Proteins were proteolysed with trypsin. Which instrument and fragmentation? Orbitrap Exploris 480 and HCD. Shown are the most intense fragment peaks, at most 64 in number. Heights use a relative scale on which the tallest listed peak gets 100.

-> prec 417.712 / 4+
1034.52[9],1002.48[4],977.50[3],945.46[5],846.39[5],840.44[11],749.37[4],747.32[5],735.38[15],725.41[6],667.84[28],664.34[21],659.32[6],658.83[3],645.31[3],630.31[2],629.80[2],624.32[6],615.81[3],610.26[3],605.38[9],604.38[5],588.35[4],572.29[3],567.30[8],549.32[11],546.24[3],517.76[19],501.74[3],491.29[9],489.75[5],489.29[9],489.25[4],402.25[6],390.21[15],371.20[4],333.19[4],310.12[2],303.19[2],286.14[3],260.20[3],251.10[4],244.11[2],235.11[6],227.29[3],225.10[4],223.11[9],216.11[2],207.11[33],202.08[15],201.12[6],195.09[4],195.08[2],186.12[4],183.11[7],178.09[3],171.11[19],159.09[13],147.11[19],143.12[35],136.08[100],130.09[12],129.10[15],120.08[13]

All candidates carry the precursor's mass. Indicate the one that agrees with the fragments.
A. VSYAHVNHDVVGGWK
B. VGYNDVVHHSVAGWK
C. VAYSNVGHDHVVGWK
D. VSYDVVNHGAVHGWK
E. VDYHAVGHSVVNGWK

Best fit: C
Count the b and y ions that match: 4 for A, 3 for B, 15 for C, 3 for D and 3 for E.

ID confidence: very high
Assigned peaks:
mz,ion
129.10,y1-H2O
130.09,y1-NH3
136.08,imm(Y)
143.12,a2
147.11,y1
159.09,imm(W)
171.11,b2
195.09,internal GH
202.08,internal SN
207.11,internal AY-CO
216.11,internal GW-CO
223.11,internal YS-CO
235.11,internal AY
244.11,internal GW
251.10,internal YS
310.12,internal GHD
333.19,y2
390.21,y3
489.25,y8 2+
489.75,y8 2+ iso1
517.76,y9 2+
567.30,y10 2+
588.35,y5
615.81,y11-NH3 2+
624.32,y11 2+
658.83,y12-H2O 2+
659.32,b13-H2O 2+
667.84,y12 2+
725.41,y6
749.37,y13 2+
840.44,y7
977.50,y8
1034.52,y9